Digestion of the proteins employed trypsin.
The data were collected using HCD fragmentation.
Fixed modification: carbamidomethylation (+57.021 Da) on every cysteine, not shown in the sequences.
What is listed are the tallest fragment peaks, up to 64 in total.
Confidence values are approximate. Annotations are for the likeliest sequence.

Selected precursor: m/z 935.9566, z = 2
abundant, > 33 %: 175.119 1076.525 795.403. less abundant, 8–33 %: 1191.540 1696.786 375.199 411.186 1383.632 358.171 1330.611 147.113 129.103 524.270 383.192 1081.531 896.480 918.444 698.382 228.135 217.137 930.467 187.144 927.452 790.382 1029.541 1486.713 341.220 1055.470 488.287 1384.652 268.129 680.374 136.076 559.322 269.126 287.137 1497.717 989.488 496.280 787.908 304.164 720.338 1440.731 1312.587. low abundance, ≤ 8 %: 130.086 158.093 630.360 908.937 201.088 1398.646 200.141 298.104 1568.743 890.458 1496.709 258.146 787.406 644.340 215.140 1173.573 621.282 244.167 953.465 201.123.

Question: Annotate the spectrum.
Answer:
158.093 y1-NH3+
175.119 y1+
201.088 internal AE
287.137 y2-NH3+
298.104 b3+
304.164 y2+
358.171 y3-NH3+
375.199 y3+
383.192 a4+
411.186 b4+
488.287 y4+
496.280 a5+
524.270 b5+
559.322 y5+
621.282 b11++
630.360 y6+
680.374 b6+
787.406 y14++
787.908 y14++ isotope
790.382 y7+
795.403 b7+
918.444 y8+
927.452 p-NH3++
953.465 b9+
989.488 y9+
1076.525 y10+
1081.531 b10+
1191.540 y11+
1312.587 b12+
1330.611 y12-NH3+
1383.632 b13+
1496.709 b14+
1696.786 b16+

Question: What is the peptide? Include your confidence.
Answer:
1) (pyro)-QGELIRDSAQCAAIAER: 0.99

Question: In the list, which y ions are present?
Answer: y1, y2, y3, y4, y5, y6, y7, y8, y9, y10, y11 and y14.

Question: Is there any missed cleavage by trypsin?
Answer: Missed sites: 1, after R6.

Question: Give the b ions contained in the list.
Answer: b3, b4, b5, b6, b7, b9, b10, b11, b12, b13, b14 and b16.

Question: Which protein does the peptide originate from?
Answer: NudC domain-containing protein 1 (NUDCD1, Q96RS6), residues 366 to 382.